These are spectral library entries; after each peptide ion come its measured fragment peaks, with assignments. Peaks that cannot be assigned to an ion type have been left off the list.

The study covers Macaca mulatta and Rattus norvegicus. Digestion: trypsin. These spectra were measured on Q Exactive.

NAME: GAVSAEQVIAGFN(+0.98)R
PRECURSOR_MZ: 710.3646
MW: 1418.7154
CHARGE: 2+
m/z, relative abundance [%], annotation
101.071, 23.9, a2
102.055, 21.1, imm E
120.081, 75.1, imm F
129.066, 24.6, b2
175.119, 77.7, y1
228.134, 24.2, b3
242.150, 23.5, int. IAG
297.154, 18.7, b4-H2O
315.165, 19.6, b4
416.176, 14.8, int. SAEQ
494.236, 60.1, y4
497.235, 18.6, b6-H2O
515.246, 21.6, b6
565.272, 82.8, y5
678.356, 100.0, y6
777.422, 72.7, y7
905.481, 63.1, y8
1034.524, 72.1, y9
1105.561, 45.3, y10
1192.598, 71.1, y11
ID confidence: high, 95%

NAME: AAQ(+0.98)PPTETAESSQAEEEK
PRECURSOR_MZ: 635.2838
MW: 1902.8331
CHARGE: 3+
m/z, relative abundance [%], annotation
143.081, 90.1, b2
147.112, 27.5, y1
173.092, 16.7, int. TA
181.096, 19.3, int. PT-H2O
199.107, 18.4, int. PT
201.085, 31.7, int. AQ(+0.98)
227.102, 24.1, int. Q(+0.98)P
244.128, 14.0, a3
258.143, 30.8, y2-H2O
259.091, 12.8, int. EE
272.123, 31.1, b3
276.155, 31.5, y2
278.149, 12.8, int. PPT-H2O
296.158, 18.0, int. PPT
387.185, 28.3, y3-H2O
405.196, 28.4, y3
425.203, 34.5, int. Q(+0.98)PPT
516.229, 16.8, y4-H2O
526.248, 26.8, int. PPTET
534.239, 38.1, y4
597.287, 24.2, int. PPTETA
605.275, 100.0, y5
696.315, 33.5, b7
716.308, 30.6, y6-NH3
733.332, 29.2, y6
797.363, 26.6, b8
807.859, 20.4, y15-H2O 2+
816.863, 55.4, y15 2+
820.363, 55.4, y7
868.406, 22.0, b9
907.395, 93.6, y8
1018.427, 13.9, y9-H2O
1036.438, 46.8, y9
1107.480, 16.1, y10
ID confidence: very high, 99%

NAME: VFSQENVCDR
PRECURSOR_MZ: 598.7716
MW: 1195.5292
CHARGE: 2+
m/z, relative abundance [%], annotation
84.045, 21.6, imm E-H2O
101.071, 20.3, imm Q
102.055, 23.8, imm E
120.081, 88.0, imm F
158.092, 6.1, y1-NH3
175.118, 66.6, y1
219.148, 65.5, a2
247.143, 21.9, b2
393.155, 10.8, y3
606.267, 18.9, y5
735.308, 35.1, y6
863.370, 6.9, y7
950.399, 100.0, y8
1097.459, 8.2, y9
ID confidence: very high, 99%